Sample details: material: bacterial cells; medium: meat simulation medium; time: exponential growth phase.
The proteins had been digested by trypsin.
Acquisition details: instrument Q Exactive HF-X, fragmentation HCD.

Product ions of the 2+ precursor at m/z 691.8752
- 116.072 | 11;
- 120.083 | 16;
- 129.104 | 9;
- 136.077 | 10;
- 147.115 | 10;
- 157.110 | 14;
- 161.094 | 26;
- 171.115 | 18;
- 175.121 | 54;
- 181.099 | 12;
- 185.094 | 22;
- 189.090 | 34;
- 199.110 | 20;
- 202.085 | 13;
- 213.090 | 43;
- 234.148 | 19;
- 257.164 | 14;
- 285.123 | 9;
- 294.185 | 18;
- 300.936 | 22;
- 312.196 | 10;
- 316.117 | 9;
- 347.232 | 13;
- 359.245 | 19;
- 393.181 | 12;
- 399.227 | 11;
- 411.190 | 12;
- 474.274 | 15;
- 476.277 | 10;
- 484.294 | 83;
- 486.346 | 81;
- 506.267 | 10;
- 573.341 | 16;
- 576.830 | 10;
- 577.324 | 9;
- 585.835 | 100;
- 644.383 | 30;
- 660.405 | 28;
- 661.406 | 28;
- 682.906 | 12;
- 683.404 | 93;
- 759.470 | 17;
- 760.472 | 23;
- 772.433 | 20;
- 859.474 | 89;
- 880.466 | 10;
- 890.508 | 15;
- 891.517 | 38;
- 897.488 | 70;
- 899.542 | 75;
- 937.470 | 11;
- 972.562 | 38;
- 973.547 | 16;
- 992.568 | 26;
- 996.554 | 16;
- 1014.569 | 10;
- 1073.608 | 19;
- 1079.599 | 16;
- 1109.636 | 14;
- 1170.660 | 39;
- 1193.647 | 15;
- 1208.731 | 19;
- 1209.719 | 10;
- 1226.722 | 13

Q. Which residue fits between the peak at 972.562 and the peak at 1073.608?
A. Spacing 101.046 -> threonine (T), residue mass 101.048.

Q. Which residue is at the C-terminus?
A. R, arginine.

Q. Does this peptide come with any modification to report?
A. Negative.

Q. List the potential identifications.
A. PDPTLSQAVDIAR - almost certain, 99%

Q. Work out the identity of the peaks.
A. y1 (175.121), y3 (359.245), y4 (474.274), y5 (573.341), y6 (644.383), y8 (859.474), y9 (972.562), y10 (1073.608), y11 (1170.660), y11 2+ (585.835), b2 (213.090), b4 (411.190), y1-H2O (157.110), y11-H2O 2+ (576.830), y11-NH3 2+ (577.324), b4-H2O (393.181), b5-H2O (506.267), a2 (185.094), PTL-H2O internal (294.185), PTL internal (312.196), PTLS internal (399.227)

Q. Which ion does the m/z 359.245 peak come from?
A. m/z 359.245 is assigned as y3, that is, the last 3 residues (IAR), charge 1+.

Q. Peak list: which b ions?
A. b2 and b4.

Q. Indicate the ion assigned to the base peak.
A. mz=585.835; ion=y11 2+; description=the last 11 residues (PTLSQAVDIAR), charge 2+

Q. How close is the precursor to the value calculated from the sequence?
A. The calculated value is m/z 691.8673, and the resulting error is +11.3 ppm.